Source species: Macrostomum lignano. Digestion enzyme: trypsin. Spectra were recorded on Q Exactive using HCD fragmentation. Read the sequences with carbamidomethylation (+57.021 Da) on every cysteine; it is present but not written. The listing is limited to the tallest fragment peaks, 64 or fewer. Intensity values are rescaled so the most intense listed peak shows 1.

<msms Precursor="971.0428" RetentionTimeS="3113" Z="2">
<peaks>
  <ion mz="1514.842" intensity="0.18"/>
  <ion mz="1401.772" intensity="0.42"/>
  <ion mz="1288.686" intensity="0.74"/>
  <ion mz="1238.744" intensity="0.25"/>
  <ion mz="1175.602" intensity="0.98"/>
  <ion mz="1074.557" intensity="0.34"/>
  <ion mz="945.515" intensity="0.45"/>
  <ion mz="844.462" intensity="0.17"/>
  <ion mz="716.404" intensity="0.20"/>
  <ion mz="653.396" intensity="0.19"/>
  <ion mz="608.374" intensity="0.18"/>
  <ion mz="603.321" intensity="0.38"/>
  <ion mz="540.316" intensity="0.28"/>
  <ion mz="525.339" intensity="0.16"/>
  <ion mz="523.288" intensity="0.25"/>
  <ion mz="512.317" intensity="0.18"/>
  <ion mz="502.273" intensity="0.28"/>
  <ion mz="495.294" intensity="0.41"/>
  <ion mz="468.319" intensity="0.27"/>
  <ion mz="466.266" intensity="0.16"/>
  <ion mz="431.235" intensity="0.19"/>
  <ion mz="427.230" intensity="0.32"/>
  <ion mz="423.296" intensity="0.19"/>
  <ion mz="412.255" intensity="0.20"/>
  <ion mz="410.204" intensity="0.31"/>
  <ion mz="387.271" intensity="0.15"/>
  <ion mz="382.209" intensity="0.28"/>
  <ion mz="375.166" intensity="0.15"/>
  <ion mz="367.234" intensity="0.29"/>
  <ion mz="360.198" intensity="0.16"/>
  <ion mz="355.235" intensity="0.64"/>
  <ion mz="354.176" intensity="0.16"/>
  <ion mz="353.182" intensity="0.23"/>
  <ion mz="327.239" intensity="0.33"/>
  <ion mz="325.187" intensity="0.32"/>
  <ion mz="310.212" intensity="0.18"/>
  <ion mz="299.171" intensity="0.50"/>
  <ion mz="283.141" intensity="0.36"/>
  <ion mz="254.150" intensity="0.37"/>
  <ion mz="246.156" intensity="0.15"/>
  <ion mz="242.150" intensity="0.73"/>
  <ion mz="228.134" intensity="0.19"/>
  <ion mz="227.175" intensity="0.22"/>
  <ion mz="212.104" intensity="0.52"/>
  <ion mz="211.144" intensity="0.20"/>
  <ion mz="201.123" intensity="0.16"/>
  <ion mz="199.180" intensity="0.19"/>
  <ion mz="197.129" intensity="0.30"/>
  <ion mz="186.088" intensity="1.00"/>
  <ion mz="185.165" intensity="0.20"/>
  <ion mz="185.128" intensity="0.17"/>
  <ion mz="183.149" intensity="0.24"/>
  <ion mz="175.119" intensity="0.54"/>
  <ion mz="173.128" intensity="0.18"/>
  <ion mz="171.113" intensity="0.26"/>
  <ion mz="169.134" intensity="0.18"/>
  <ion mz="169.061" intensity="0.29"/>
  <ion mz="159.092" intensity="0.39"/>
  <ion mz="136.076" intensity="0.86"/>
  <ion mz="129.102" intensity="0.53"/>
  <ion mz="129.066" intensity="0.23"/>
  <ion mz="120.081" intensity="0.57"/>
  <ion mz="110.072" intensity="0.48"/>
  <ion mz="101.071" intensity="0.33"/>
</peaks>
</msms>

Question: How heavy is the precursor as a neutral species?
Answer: Taking the proton mass 1.00728 off the m/z and then multiplying by 2 gives 1940.071 Da.

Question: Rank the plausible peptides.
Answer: GQIGALLLTETQLTAANAR (firm, 99%)

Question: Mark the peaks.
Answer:
- 101.071: immonium Q
- 169.061: b2-NH3
- 175.119: y1
- 186.088: b2
- 242.150: internal IGA
- 246.156: y2
- 299.171: b3
- 355.235: internal IGAL
- 360.198: y3
- 410.204: b5-NH3
- 427.230: b5
- 431.235: y4
- 502.273: y5
- 512.317: a6
- 523.288: b6-NH3
- 540.316: b6
- 603.321: y6
- 653.396: b7
- 716.404: y7
- 844.462: y8
- 945.515: y9
- 1074.557: y10
- 1175.602: y11
- 1288.686: y12
- 1401.772: y13
- 1514.842: y14

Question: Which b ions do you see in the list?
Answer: b2, b3, b5, b6 and b7.

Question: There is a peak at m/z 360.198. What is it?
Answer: Ion y3 is the peak at m/z 360.198: the last 3 residues (NAR), charge 1+.

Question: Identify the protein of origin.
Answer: Lethal giant larvae homologue 2 domain-containing protein (BOX15_Mlig015720g1, A0A267F4N7), residues 896 to 914; number of other genes with the same peptide: 3.

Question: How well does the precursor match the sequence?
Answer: The calculated m/z is 971.0418, so the error is +1.0 ppm.